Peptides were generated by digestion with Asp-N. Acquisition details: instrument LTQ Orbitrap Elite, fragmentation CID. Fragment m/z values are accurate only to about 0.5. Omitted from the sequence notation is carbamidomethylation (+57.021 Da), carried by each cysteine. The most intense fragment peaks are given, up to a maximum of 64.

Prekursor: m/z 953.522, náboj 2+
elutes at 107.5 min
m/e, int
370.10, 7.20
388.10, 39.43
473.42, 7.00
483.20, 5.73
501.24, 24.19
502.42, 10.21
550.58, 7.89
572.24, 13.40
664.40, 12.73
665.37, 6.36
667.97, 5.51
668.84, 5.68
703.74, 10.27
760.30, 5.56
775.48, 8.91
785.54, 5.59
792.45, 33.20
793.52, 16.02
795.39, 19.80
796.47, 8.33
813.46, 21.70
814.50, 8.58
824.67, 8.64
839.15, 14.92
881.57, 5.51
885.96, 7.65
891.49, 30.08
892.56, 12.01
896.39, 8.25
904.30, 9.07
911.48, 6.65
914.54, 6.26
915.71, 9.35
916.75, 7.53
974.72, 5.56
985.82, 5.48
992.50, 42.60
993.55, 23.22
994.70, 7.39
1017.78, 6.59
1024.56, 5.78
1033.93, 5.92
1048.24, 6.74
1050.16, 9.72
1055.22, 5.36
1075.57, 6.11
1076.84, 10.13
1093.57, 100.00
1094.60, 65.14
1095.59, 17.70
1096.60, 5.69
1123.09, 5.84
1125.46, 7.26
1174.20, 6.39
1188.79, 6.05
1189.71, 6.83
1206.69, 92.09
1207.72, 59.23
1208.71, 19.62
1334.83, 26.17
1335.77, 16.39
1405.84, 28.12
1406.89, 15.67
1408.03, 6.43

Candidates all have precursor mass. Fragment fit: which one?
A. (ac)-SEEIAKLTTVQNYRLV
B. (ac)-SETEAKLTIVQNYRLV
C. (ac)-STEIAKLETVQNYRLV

Best fit: A
For the b and y ions, the match counts are 18 for A, 7 for B and 9 for C.

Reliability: 0.99
Interpreted peaks:
m/z 664.40: y5
m/z 792.45: y6
m/z 891.49: y7
m/z 992.50: y8
m/z 1093.57: y9
m/z 1206.69: y10
m/z 1334.83: y11
m/z 667.97: y11^2
m/z 1405.84: y12
m/z 703.74: y12^2
m/z 824.67: y14^2
m/z 388.10: b3
m/z 501.24: b4
m/z 572.24: b5
m/z 813.46: b7
m/z 914.54: b8
m/z 775.48: y6-17
m/z 1075.57: y9-18
m/z 1188.79: y10-18
m/z 1189.71: y10-17
m/z 370.10: b3-18
m/z 483.20: b4-18
m/z 795.39: b7-18
m/z 896.39: b8-18
m/z 785.54: a7
m/z 502.42: b4 iso1
m/z 665.37: y5 iso1
m/z 793.52: y6 iso1
m/z 814.50: b7 iso1
m/z 892.56: y7 iso1
m/z 993.55: y8 iso1
m/z 1094.60: y9 iso1
m/z 1207.72: y10 iso1
m/z 1335.77: y11 iso1
m/z 1406.89: y12 iso1